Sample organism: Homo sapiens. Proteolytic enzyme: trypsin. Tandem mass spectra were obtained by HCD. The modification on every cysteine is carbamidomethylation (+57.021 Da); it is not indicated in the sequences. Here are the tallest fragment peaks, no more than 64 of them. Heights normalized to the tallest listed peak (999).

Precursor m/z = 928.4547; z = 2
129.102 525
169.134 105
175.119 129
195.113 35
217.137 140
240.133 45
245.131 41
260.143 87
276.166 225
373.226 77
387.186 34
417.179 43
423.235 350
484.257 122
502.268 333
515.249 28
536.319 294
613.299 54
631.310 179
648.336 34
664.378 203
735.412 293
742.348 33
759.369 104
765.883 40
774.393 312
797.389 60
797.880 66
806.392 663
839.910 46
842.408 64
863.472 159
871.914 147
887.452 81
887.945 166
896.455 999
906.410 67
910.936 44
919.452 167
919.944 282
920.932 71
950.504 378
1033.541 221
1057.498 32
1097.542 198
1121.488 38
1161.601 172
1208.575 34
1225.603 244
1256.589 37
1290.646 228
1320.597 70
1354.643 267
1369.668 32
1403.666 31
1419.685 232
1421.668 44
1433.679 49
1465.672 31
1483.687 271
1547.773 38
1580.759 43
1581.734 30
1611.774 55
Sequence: LMKEEQM[Oxidation]SQAQLFTR (prob. 0.99)
Theoretical neutral mass: 1854.8968 Da | Precursor mass error: -1.1 ppm | Explained intensity: 87% | Bonds covered: 14 of 14 | Protein's organism: Homo sapiens
Labelled peaks:
175.119 → y1
276.166 → y2
423.235 → y3
536.319 → y4
664.378 → y5
735.412 → y6
863.472 → y7
950.504 → y8
1097.542 → y9
1225.603 → y10
613.299 → y10^2
1354.643 → y11
1483.687 → y12
742.348 → y12^2
1611.774 → y13
806.392 → y13^2
871.914 → y14^2
245.131 → b2
373.226 → b3
502.268 → b4
631.310 → b5
759.369 → b6
906.410 → b7
1121.488 → b9
1320.597 → b11
1433.679 → b12
1580.759 → b13
1033.541 → y9-CH4SO
1161.601 → y10-CH4SO
1208.575 → y10-NH3
1290.646 → y11-CH4SO
1419.685 → y12-CH4SO
1465.672 → y12-H2O
1547.773 → y13-CH4SO
774.393 → y13-CH4SO^2
797.389 → y13-H2O^2
797.880 → y13-NH3^2
839.910 → y14-CH4SO^2
484.257 → b4-H2O
842.408 → b7-CH4SO
1057.498 → b9-CH4SO
1256.589 → b11-CH4SO
1369.668 → b12-CH4SO
217.137 → a2
896.455 → p-CH4SO^2
919.452 → p-H2O^2
919.944 → p-NH3^2
260.143 → int MK
387.186 → int KEE
515.249 → int KEEQ